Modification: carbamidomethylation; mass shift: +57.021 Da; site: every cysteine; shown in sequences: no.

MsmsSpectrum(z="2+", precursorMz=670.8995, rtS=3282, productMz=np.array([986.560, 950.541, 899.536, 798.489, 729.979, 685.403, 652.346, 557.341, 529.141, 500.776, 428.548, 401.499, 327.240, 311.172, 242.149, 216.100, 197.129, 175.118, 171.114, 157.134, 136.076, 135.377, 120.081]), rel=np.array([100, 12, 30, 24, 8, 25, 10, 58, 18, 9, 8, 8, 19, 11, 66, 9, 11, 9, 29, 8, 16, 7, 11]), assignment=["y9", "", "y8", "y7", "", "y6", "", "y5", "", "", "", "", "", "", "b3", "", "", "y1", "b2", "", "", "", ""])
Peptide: LGAISTLQPITAR
Confidence in the match: confident
Modified residues: none
Calculated monoisotopic mass: 1339.7823 Da
Mass error: +1.6 ppm
Share of listed intensity explained: 67%
Cleavages seen: 8 of 12
Species: Aspergillus oryzae
Order taken from the database: L1-G2, P9-A12

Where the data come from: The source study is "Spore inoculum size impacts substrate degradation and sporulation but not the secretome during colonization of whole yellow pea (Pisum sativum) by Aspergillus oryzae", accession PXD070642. Species in the dataset: Lathyrus oleraceus and Aspergillus oryzae RIB40. Conditions of this sample: material: aqueous extract of colonized pea; time: 7 days; medium: whole yellow pea (solid-state fermentation). Digestion protease: trypsin. The data come from Orbitrap Exploris 480.